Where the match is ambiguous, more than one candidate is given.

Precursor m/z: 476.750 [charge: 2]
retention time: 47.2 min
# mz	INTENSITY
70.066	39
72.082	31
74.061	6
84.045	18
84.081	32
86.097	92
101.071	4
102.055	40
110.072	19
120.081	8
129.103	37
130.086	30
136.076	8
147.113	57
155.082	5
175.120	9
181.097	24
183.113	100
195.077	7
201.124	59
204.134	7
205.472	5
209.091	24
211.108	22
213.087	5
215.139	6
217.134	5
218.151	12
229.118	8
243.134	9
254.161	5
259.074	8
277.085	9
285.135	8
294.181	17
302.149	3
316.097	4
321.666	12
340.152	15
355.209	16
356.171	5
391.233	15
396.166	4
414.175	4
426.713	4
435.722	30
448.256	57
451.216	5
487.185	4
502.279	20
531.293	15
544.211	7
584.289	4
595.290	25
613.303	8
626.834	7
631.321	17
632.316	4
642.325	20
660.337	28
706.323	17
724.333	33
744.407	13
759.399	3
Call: [Glu->pyro-Glu]-EPLEFHAK
Reliability: leaning, 75%
Measured neutral mass: 951.485 Da
Identified fragments:
  147.113 y1
  218.151 y2
  355.209 y3
  502.279 y4
  631.321 y5
  744.407 y6
  209.091 b2
  451.216 b4
  129.103 y1-H2O
  130.086 y1-NH3
  201.124 y2-NH3
  613.303 y5-H2O
  84.045 a1
  181.097 a2
  294.181 a3
  215.139 internal-LE-CO
  243.134 internal-LE
  285.135 internal-FH
  356.171 internal-FHA
  396.166 internal-EFH-H2O
  414.175 internal-EFH
  70.066 imm P
  84.081 imm K-NH3
  86.097 imm L/I
  102.055 imm E
  110.072 imm H
  120.081 imm F

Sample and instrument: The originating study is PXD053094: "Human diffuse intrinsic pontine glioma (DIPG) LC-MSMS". Sample origin: Homo sapiens. Recorded for this sample: material: anti-Flag immunoprecipitate from whole-cell lysate; extract: Flag affinity pull-down, SDS-PAGE gel bands. Enzymatic digestion was performed using trypsin. Recorded with HCD fragmentation (instrument: Q Exactive HF).